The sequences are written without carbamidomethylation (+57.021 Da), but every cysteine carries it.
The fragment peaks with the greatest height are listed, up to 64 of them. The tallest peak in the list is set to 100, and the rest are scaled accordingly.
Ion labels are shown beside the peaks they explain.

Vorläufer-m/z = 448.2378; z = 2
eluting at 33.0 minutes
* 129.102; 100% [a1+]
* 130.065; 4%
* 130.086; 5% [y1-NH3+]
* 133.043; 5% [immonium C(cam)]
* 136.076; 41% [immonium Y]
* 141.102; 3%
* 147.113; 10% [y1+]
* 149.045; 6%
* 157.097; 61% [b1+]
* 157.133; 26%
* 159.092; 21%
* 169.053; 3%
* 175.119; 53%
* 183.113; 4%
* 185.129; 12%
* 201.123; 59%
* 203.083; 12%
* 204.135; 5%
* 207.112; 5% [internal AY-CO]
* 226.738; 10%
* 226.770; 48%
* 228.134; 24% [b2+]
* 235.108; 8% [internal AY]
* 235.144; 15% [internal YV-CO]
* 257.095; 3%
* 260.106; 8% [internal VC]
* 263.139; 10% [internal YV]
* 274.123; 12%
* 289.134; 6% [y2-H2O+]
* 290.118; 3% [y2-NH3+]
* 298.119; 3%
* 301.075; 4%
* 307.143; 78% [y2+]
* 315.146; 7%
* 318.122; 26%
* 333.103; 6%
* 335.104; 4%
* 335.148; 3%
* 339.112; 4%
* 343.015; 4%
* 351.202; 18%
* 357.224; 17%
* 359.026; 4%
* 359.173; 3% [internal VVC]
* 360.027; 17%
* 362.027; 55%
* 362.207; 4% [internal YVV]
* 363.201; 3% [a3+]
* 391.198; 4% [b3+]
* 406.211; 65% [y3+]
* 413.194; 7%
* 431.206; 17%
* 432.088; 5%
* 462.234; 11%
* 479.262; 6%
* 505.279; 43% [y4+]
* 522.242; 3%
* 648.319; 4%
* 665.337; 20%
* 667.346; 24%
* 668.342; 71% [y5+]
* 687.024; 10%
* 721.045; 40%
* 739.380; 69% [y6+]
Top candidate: [+43.0058]-LAYVVCK
Confidence: high
Precursor mass error: -2.5 ppm; Cleavages seen: 6 of 6; Precursor neutral mass: 894.461 Da; Residues the ladder does not order: none

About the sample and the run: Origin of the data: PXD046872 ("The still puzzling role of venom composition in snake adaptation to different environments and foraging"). Venoms from five sympatric pit viper species (Bothrocophias hyoprora, Bothrops taeniatus, Bothrops bilineatus smaragdinus, Bothrops brazili, Bothrops atrox) collected in the wild in the Amazon rainforest were compared. The aim was to see whether venom composition relates to arboreal versus terrestrial habitat or to species dispersal. Venom gland transcriptomes served as the database for shotgun proteomics of venoms pooled per species, each injected three times. Sample details: material: venom (pooled per species); extract: in-solution tryptic digest (FASP); setting: wild-caught, Amazon rainforest. The sample was digested using trypsin. Analysis was carried out on Orbitrap Exploris 480.